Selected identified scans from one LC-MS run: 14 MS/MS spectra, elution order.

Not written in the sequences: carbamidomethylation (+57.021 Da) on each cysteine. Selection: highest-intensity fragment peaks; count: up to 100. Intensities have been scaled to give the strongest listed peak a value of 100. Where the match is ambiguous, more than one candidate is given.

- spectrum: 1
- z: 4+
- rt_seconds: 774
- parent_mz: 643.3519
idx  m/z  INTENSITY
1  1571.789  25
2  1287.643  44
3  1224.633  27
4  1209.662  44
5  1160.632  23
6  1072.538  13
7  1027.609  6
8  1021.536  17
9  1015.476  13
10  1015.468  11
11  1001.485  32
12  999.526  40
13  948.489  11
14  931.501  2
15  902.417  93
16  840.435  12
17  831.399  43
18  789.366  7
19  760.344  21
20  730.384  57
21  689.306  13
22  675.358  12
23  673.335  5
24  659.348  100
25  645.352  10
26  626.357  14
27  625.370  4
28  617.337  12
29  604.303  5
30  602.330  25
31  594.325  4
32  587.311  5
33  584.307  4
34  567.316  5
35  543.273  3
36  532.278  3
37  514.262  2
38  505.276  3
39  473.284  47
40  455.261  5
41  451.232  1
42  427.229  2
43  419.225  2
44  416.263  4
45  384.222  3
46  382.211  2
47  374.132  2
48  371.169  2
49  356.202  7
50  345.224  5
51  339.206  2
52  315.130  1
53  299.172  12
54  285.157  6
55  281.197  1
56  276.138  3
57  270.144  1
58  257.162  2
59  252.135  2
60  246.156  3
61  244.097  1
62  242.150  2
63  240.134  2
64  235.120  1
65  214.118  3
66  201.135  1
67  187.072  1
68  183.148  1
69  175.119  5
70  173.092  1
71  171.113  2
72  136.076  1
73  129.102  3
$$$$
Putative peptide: IGQIM[+15.9949]KPNTPHKPLPATAGEGAVAR (99%)
Monoisotopic mass: 2569.3799 Da
Error: -0.5 ppm
Cleavages seen: 12 of 24
Organism: Chlamydomonas reinhardtii
Order taken from the database: I1-G2, I4-T9, P10-K12, P13-T17
Marked peaks:
659.348  y7
730.384  y8
473.284  y5
1209.662  y13
999.526  b9
602.330  y6
675.358  internal-PNTPHK
299.172  b3
345.224  y3
175.119  y1
416.263  y4
246.156  y2
171.113  b2
252.135  internal-PAT-H2O
242.150  internal-AVA
270.144  internal-PAT
315.130  internal-AGEG

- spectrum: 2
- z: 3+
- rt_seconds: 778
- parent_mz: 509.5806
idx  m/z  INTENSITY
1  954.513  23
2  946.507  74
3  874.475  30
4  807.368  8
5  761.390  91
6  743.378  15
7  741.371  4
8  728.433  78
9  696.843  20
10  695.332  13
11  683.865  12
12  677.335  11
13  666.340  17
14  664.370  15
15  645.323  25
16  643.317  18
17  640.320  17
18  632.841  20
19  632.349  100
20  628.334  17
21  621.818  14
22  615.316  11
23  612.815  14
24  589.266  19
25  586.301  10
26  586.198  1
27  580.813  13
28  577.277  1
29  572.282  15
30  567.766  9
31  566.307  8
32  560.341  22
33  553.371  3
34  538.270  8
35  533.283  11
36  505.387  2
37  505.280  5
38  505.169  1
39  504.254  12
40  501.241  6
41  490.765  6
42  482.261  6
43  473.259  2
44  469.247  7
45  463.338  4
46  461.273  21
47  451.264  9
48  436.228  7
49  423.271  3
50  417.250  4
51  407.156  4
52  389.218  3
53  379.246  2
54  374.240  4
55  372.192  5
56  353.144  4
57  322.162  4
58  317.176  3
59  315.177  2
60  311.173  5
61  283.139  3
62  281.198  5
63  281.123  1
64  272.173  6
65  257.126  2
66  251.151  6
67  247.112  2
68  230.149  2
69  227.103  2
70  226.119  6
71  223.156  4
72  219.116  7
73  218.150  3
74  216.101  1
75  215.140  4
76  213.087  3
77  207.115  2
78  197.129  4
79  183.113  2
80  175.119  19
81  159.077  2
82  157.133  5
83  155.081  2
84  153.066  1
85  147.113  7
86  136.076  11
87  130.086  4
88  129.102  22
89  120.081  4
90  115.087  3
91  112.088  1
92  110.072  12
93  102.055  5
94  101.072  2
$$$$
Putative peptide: M[+15.9949]VQDYIESQNRK (99%)
Monoisotopic mass: 1525.7195 Da
Error: +0.3 ppm
Cleavages seen: 5 of 11
Organism: Chlamydomonas reinhardtii
Order taken from the database: M1-V2, Q3-Y5, S8-R11
Marked peaks:
632.349  y5
761.390  y6
874.475  y7
129.102  y1-H2O
589.266  b5-CH4SO
743.378  y6-H2O
615.316  y5-NH3
136.076  immonium Y
219.116  a2
147.113  y1
311.173  b3-CH4SO
372.192  y6-H2O++
102.055  immonium E
407.156  internal-QDY
130.086  y1-NH3
247.112  b2
101.072  immonium Q
183.113  b2-CH4SO
112.088  immonium R-NH3

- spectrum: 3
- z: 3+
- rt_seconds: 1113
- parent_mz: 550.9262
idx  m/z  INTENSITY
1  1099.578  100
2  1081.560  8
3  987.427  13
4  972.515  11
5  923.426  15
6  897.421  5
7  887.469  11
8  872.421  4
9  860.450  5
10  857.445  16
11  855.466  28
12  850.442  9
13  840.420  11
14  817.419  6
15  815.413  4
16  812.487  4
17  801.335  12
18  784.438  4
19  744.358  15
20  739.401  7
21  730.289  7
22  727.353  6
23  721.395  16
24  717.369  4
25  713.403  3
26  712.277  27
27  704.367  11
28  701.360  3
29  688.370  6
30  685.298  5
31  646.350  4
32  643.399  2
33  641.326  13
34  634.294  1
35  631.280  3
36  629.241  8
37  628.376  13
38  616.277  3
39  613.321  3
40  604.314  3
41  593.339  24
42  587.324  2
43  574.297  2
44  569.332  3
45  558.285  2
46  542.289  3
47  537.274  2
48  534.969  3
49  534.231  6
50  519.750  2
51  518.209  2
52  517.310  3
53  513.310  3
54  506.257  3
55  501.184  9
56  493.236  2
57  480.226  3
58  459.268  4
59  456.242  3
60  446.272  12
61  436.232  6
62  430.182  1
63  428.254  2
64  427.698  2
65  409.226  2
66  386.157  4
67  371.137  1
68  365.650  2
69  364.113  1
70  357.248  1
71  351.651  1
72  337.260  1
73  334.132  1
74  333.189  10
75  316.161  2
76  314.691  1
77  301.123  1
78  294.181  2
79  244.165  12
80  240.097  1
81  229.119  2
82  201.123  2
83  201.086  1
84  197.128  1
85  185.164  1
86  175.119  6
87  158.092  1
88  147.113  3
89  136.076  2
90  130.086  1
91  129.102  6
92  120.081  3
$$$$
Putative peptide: [-17.0265]-QHHDQTAEQFITGR (99%)
Monoisotopic mass: 1649.7546 Da
Error: +1.3 ppm
Cleavages seen: 10 of 13
Organism: Chlamydomonas reinhardtii
Order taken from the database: Q1-H3, T12-G13
Marked peaks:
712.277  b6-H2O
593.339  y5
721.395  y6
446.272  y4
704.367  y6-NH3
333.189  y3
850.442  y7
501.184  b4
629.241  b5
730.289  b6
175.119  y1
386.157  b3
120.081  immonium F
518.209  internal-HHDQ
365.650  b6++
316.161  y3-NH3
158.092  y1-NH3

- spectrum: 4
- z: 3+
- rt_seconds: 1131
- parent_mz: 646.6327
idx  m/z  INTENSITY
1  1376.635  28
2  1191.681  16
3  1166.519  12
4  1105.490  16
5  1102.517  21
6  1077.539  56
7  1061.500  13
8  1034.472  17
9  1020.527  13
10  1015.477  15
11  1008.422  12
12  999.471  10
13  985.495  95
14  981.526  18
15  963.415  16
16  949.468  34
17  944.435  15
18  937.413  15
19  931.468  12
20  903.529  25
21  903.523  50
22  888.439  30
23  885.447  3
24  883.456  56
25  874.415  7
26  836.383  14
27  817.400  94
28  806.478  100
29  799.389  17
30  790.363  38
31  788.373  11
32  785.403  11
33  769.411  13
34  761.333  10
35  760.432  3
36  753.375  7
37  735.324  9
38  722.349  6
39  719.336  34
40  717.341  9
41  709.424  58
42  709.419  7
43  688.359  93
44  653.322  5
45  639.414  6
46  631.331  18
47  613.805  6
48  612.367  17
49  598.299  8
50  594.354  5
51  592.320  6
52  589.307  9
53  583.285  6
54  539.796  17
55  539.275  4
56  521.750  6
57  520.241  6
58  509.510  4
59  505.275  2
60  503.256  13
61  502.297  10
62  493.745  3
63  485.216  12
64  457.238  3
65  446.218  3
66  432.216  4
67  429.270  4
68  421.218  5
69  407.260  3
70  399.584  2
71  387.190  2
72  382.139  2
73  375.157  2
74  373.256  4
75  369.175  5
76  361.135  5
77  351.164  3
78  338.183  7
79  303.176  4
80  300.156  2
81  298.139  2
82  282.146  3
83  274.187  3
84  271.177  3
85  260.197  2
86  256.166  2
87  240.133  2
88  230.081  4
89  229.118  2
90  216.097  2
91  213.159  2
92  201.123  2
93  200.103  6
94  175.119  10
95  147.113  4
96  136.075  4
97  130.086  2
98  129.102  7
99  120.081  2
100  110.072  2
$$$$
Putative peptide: GAAVSASDISAAM[+15.9949]ASEAEQR (90%)
Monoisotopic mass: 1936.8796 Da
Error: -1.7 ppm
Cleavages seen: 11 of 19
Organism: Chlamydomonas reinhardtii
Order taken from the database: G1-A3, V4-A6, S7-I9, S10-A11, S15-E16
Marked peaks:
790.363  y7
719.336  y6
1376.635  y13-H2O
1102.517  y11-CH4SO
944.435  y9-CH4SO
937.413  y8
1015.477  y10-CH4SO
503.256  y4
1166.519  y11
1008.422  y9
175.119  y1
200.103  b3
432.216  y3
303.176  y2
351.164  y6-H2O++
457.238  b6

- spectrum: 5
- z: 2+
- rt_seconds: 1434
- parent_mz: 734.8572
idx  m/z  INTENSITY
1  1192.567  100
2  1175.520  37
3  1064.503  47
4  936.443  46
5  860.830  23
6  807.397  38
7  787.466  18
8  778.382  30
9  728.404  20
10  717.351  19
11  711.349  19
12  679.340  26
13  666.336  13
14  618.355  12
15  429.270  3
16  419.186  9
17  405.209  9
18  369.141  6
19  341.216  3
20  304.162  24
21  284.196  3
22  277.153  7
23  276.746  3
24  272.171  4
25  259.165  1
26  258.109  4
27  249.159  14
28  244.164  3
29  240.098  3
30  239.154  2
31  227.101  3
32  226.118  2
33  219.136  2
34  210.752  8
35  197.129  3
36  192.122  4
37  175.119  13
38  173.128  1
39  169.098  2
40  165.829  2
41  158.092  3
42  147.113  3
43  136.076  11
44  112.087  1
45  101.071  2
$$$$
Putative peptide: LYQQEQFIDER (99%)
Monoisotopic mass: 1467.6994 Da
Error: +0.3 ppm
Cleavages seen: 8 of 10
Organism: Chlamydomonas reinhardtii
Order taken from the database: L1-Y2, F7-I8
Marked peaks:
1192.567  y9
1064.503  y8
936.443  y7
807.397  y6
1175.520  y9-NH3
679.340  y5
304.162  y2
249.159  a2
175.119  y1
136.076  immonium Y
419.186  y3
405.209  b3
277.153  b2
258.109  internal-QE
240.098  internal-QE-H2O
158.092  y1-NH3
101.071  immonium Q
112.087  immonium R-NH3

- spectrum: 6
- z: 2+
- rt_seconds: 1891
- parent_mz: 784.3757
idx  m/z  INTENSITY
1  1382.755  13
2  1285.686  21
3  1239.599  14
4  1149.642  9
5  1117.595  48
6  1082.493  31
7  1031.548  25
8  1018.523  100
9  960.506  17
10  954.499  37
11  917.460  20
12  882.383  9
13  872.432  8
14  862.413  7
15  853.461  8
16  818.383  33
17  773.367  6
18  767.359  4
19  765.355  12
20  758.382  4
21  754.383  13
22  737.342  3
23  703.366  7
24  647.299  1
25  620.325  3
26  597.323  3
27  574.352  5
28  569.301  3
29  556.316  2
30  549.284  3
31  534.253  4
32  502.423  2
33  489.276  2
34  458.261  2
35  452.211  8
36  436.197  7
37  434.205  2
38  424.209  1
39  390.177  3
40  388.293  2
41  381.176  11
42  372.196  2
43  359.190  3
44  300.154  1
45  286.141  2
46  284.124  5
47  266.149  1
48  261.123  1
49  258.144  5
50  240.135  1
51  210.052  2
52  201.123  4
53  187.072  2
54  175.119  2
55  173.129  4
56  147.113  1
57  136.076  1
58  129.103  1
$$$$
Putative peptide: SLGEVTVDM[+15.9949]AIGGM[+15.9949]R (90%)
Monoisotopic mass: 1566.7382 Da
Error: -0.8 ppm
Cleavages seen: 9 of 14
Organism: Chlamydomonas reinhardtii
Order taken from the database: S1-L2, E4-V5, T6-V7, G12-M14
Marked peaks:
818.383  y8-CH4SO
1082.493  y10
882.383  y8
436.197  y4
258.144  b3
767.359  y7
173.129  a2
201.123  b2
549.284  y5
620.325  y6
569.301  b6-H2O
175.119  y1
240.135  b3-H2O
647.299  y12-NH3++

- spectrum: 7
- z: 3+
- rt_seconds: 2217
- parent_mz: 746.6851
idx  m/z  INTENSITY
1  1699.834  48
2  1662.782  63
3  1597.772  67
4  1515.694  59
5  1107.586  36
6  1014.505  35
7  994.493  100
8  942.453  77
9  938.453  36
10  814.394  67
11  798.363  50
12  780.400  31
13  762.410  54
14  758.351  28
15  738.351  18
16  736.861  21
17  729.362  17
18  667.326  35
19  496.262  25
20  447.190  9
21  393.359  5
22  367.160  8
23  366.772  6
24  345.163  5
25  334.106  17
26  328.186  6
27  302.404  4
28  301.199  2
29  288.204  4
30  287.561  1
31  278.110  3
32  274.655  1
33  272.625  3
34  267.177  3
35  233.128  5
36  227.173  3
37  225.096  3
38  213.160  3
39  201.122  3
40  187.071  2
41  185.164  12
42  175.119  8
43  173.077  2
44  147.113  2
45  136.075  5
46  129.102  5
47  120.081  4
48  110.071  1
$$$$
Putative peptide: VIDAM[+15.9949]LPYM[+15.9949]TEQFGNPHSR (90%)
Monoisotopic mass: 2237.0245 Da
Error: +4.0 ppm
Cleavages seen: 7 of 18
Organism: Chlamydomonas reinhardtii
Order taken from the database: V1-I2, A4-E11, G14-N15, P16-S18
Marked peaks:
942.453  y8
814.394  y7
1515.694  y13-CH4SO
667.326  y6
496.262  y4
334.106  internal-DAM[+15.9949]
185.164  a2
447.190  internal-IDAM[+15.9949]
175.119  y1
328.186  b3
136.075  immonium Y
120.081  immonium F
213.160  b2
110.071  immonium H

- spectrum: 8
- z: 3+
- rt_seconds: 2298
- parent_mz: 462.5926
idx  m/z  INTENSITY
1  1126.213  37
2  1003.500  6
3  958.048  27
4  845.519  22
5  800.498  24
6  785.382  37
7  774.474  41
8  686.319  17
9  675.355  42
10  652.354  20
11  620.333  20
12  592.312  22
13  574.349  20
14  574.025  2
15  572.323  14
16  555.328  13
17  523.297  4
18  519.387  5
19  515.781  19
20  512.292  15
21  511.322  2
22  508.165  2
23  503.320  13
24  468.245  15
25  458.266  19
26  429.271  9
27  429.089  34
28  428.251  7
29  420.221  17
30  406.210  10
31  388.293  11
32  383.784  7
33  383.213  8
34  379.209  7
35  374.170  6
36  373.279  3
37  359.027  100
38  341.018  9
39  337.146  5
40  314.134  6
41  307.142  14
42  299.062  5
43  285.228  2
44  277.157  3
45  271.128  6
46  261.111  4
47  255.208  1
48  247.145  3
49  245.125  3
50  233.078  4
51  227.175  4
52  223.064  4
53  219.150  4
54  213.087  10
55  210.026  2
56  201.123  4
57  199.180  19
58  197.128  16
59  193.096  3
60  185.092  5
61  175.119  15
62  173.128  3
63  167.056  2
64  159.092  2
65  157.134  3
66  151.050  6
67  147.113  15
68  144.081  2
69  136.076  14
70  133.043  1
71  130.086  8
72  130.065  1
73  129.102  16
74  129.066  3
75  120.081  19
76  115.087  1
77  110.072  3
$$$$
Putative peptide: EILDDVRAEVVK (90%)
Monoisotopic mass: 1384.7562 Da
Error: -0.2 ppm
Cleavages seen: 6 of 11
Organism: Chlamydomonas reinhardtii
Order taken from the database: E1-I2, V6-E9
Marked peaks:
800.498  y7
620.333  b11++
515.781  y9++
458.266  y8++
129.102  y1-H2O
147.113  y1
572.323  y10++
130.086  y1-NH3
173.128  y3++

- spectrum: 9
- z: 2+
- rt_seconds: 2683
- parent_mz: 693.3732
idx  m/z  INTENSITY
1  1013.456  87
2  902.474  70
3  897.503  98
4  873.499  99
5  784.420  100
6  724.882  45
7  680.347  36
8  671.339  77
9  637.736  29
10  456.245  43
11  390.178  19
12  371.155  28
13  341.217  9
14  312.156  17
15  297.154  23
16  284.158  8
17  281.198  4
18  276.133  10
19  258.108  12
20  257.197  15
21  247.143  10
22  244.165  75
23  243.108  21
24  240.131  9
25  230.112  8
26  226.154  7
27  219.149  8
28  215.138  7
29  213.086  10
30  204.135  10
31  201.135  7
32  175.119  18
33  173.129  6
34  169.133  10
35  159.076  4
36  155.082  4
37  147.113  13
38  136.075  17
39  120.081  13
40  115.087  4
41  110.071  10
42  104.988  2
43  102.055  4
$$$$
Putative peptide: GGQFVLLGSAPDPK (99%)
Monoisotopic mass: 1384.7351 Da
Error: -2.3 ppm
Cleavages seen: 8 of 13
Order taken from the database: G1-Q3, G8-A10, P11-D12
Marked peaks:
784.420  y8
897.503  y9
671.339  y7
244.165  y2
456.245  y4
371.155  internal-SAPD
243.108  b3
390.178  b4
147.113  y1
120.081  immonium F
247.143  internal-FV
276.133  internal-QF
213.086  internal-PD
219.149  internal-FV-CO
226.154  y2-H2O
159.076  internal-SA

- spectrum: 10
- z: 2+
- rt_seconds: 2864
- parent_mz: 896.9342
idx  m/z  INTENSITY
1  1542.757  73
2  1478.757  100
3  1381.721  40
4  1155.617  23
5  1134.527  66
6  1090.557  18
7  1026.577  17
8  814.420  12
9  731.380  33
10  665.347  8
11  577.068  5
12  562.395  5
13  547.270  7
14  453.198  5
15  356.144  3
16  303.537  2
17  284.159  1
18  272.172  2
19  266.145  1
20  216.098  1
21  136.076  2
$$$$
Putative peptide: YSPPEELVM[+15.9949]PQSFPR (90%)
Monoisotopic mass: 1791.8502 Da
Error: +2.0 ppm
Cleavages seen: 4 of 14
Order taken from the database: Y1-S2, P3-E6, L7-M9, P10-F13, P14-R15
Marked peaks:
1478.757  y13-CH4SO
1542.757  y13
731.380  y6
1155.617  y10-CH4SO
1090.557  y9
1026.577  y9-CH4SO
814.420  y7-CH4SO
665.347  internal-PPEELV
453.198  internal-PPEE
356.144  internal-PEE
272.172  y2
136.076  immonium Y

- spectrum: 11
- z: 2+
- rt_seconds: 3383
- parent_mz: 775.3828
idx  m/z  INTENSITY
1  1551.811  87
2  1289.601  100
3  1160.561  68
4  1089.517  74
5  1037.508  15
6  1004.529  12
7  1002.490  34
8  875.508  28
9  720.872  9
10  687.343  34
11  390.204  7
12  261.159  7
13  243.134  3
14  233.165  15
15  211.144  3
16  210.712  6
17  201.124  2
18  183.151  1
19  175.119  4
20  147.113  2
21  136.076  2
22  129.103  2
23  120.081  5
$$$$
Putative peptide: FLEASSLDYTTFR (99%)
Monoisotopic mass: 1548.7460 Da
Error: +3.2 ppm
Cleavages seen: 6 of 12
Organism: Chlamydomonas reinhardtii
Order taken from the database: F1-L2, S6-D8, Y9-F12
Marked peaks:
1289.601  y11
1089.517  y9
1160.561  y10
1002.490  y8
687.343  y5
233.165  a2
261.159  b2
390.204  b3
120.081  immonium F
175.119  y1
243.134  internal-LE
136.076  immonium Y
201.124  internal-SL

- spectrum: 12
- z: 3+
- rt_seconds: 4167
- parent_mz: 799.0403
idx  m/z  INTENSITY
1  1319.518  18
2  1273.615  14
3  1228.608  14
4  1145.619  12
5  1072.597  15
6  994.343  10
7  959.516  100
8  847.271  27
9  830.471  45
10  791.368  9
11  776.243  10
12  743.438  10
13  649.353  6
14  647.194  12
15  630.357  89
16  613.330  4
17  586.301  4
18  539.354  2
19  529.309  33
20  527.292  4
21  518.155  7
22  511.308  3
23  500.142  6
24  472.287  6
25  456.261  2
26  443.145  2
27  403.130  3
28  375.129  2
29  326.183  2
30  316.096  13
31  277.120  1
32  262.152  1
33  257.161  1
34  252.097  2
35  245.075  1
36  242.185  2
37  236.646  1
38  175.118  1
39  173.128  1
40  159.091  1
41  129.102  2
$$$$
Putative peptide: [-17.0265]-QGM[+15.9949]SDEEAFKQSVESITGPISR (99%)
Monoisotopic mass: 2394.1009 Da
Error: -0.8 ppm
Cleavages seen: 16 of 21
Organism: Chlamydomonas reinhardtii
Order taken from the database: Q1-M3, K10-Q11, S12-V13, P19-I20
Marked peaks:
959.516  y9
630.357  y6
830.471  y8
529.309  y5
847.271  b8
1319.518  b12-H2O
316.096  b3
647.194  b6
1145.619  y11
776.243  b7
994.343  b9
743.438  y7
518.155  b5
472.287  y4
500.142  b5-H2O
613.330  y6-NH3
403.130  b4
252.097  b3-CH4SO
236.646  y4++
175.118  y1
262.152  y2
245.075  internal-DE
257.161  internal-KQ

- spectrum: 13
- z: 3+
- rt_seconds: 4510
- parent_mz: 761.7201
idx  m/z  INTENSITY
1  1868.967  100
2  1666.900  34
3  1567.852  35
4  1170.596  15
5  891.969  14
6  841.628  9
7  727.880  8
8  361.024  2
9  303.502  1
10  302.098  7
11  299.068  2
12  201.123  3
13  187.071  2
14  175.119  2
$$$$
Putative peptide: DADISDVIAGRPEDEALEVLR (90%)
Monoisotopic mass: 2282.1390 Da
Error: -0.2 ppm
Cleavages seen: 8 of 20
Organism: Chlamydomonas reinhardtii
Order taken from the database: D1-A2, S5-D6, A9-R11, P12-L20
Marked peaks:
1868.967  y17
1567.852  y14
1666.900  y15
1170.596  y10
727.880  y13++
302.098  b3
201.123  internal-IS
175.119  y1
187.071  b2

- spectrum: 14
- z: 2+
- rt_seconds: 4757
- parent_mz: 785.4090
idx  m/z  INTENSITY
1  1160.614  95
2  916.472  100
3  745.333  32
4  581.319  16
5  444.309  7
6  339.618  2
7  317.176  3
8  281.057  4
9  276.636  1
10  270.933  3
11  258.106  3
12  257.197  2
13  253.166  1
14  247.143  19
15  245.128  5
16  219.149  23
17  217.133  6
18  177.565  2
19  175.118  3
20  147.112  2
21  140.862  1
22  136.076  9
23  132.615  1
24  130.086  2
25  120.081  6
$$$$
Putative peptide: FVYPFGWQEVAVK (90%)
Monoisotopic mass: 1568.8028 Da
Error: +0.4 ppm
Cleavages seen: 4 of 12
Organism: Chlamydomonas reinhardtii
Order taken from the database: F1-V2, P4-F5, G6-V12
Marked peaks:
916.472  y8
1160.614  y10
745.333  internal-PFGWQE
219.149  a2
247.143  b2
136.076  immonium Y
217.133  internal-PF-CO
120.081  immonium F
245.128  internal-PF
258.106  internal-QE
147.112  y1
130.086  y1-NH3

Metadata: The sample was sourced from Chlamydomonas reinhardtii. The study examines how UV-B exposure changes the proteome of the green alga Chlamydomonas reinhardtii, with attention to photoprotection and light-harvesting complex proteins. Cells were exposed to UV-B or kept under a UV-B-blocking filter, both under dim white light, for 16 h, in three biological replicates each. Experimental condition: material: cells, membrane-enriched pellet; treatment: control (UV-B blocked); time: 16 h; medium: High Salt Medium. The proteins underwent trypsin digestion. MS used: Q Exactive HF.